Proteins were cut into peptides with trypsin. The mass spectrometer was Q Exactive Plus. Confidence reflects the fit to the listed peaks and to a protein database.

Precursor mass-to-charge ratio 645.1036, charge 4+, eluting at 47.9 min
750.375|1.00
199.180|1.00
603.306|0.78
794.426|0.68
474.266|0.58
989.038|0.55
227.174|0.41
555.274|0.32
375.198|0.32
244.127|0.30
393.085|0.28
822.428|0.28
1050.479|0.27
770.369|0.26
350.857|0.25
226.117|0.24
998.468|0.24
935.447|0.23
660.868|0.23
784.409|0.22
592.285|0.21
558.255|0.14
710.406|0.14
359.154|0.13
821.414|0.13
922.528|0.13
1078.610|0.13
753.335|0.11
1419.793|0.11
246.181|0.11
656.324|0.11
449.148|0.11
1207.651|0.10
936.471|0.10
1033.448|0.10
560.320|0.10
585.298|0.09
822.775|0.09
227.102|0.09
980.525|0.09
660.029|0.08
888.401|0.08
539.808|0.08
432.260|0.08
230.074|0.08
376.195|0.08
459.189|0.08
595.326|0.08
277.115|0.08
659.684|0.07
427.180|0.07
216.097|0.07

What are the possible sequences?
ILMDKPEMTVVLEGVKPHQWVK [high, 99%]

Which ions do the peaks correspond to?
199.180,a2
227.174,b2
246.181,y2
432.260,y3
459.189,int PEMT
539.808,y9^2+
558.255,int PEMTV
560.320,y4
595.326,b16^3+
659.684,y17^3+
660.868,y11^2+
710.406,y12^2+
784.409,y20^3+
794.426,y6
922.528,y7
980.525,y17-17^2+
989.038,y17^2+
1078.610,y9
1207.651,y10
1419.793,y12